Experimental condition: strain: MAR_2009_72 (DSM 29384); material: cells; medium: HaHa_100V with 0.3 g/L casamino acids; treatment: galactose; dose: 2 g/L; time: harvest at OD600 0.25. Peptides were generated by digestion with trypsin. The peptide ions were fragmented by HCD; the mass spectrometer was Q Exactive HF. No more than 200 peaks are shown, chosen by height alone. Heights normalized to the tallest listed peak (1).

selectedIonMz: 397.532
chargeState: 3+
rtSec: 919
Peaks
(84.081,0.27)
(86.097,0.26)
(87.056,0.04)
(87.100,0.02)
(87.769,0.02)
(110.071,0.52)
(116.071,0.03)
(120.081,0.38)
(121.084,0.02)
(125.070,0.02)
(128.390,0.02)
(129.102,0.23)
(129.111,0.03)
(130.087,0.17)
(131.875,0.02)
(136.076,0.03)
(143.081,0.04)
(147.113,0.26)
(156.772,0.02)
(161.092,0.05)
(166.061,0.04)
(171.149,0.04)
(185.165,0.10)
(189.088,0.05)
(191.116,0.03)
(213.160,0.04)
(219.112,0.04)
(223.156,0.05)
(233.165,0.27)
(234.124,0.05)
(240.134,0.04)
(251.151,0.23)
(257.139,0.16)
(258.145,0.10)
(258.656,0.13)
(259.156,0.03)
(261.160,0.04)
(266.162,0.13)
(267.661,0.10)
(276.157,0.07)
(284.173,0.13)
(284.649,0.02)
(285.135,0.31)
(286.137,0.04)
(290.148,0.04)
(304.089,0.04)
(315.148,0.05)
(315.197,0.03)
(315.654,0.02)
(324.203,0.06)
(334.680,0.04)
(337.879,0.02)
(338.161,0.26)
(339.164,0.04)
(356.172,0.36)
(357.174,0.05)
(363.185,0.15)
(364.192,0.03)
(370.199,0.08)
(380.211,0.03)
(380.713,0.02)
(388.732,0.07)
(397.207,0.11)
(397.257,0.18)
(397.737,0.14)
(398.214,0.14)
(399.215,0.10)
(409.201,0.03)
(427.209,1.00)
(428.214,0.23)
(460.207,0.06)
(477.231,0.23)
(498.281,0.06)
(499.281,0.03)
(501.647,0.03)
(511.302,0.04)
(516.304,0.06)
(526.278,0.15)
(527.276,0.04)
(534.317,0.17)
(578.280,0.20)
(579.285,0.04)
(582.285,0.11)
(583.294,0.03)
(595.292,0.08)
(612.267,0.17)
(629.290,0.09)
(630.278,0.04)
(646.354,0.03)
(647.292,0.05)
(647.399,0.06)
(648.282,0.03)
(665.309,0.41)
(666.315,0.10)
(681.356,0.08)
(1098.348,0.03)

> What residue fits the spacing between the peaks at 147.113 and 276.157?
The difference is 129.044, which corresponds to glutamate (E), residue mass 129.043.

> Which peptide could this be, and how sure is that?
1. HFAAVSTNSEK - almost certain

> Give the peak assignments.
84.081 = K-NH3 immonium | 87.056 = N immonium | 110.071 = H immonium | 120.081 = F immonium | 121.084 = F immonium iso1 | 129.102 = y1-H2O+ | 130.087 = y1-NH3+ | 143.081 = internal AA | 147.113 = y1+ | 161.092 = internal ST-CO | 189.088 = internal ST | 219.112 = internal FA | 257.139 = a2+ | 258.145 = y2-H2O+ | 276.157 = y2+ | 285.135 = b2+ | 286.137 = b2+ iso1 | 290.148 = internal FAA | 338.161 = b3-H2O+ | 339.164 = b3-H2O+ iso1 | 356.172 = b3+ | 357.174 = b3+ iso1 | 363.185 = y3+ | 364.192 = y3+ iso1 | 399.215 = a4+ | 409.201 = b4-H2O+ | 427.209 = b4+ | 428.214 = b4+ iso1 | 460.207 = y4-NH3+ | 477.231 = y4+ | 498.281 = a5+ | 499.281 = a5+ iso1 | 526.278 = b5+ | 527.276 = b5+ iso1 | 578.280 = y5+ | 579.285 = y5+ iso1 | 648.282 = y6-NH3+ | 665.309 = y6+ | 666.315 = y6+ iso1